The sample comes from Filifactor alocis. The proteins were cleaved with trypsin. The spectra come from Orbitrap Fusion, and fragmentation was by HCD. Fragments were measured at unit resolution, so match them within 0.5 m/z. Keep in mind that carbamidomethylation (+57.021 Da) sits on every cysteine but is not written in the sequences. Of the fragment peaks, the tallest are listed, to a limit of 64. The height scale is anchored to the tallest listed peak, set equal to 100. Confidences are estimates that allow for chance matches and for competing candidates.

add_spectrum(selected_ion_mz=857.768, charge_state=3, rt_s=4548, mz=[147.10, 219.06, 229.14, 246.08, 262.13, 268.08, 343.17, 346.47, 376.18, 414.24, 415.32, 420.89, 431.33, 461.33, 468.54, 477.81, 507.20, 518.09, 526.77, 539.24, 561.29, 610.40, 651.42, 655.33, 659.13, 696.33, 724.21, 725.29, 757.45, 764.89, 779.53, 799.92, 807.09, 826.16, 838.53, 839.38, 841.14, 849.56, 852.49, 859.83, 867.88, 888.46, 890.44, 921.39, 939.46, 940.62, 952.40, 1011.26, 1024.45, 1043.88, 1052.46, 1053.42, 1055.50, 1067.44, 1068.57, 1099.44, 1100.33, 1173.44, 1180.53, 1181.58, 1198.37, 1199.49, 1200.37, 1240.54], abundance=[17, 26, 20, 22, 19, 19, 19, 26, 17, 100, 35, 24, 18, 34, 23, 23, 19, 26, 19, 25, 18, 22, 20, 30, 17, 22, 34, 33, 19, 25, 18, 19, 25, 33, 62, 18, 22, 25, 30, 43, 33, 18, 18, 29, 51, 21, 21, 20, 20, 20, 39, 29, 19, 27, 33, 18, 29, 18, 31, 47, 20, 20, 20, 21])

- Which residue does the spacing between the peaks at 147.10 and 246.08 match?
  Observed 98.98, residue mass 99.07, matched to valine (V).

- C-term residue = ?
  Lysine [K].

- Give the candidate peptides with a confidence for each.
  1. VPTRAEAITLQEYM[Oxidation]DLYM[Oxidation]PAVK (0.99)

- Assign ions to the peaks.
  147.10 → y1 +K
246.08 → y2 +V
414.24 → y4 +PA
561.29 → y5 +M[Oxidation]
724.21 → y6 +Y
952.40 → y8 +DL
1099.44 → y9 +M[Oxidation]
696.33 → y11(2+) +EY
838.53 → b8
939.46 → b9 +T
1052.46 → b10 +L
526.77 → b10(2+)
1180.53 → b11 +Q
655.33 → b12(2+) +E
229.14 → y2-NH3
507.20 → b5-H2O
921.39 → b9-H2O
867.88 → b15(2+) or y14(2+)
1024.45 → y17(2+) or a10
415.32 → y4 isotope
839.38 → b8 isotope
940.62 → b9 isotope
1053.42 → b10 isotope

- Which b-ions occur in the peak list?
  b8, b9, b10, b11 and b12.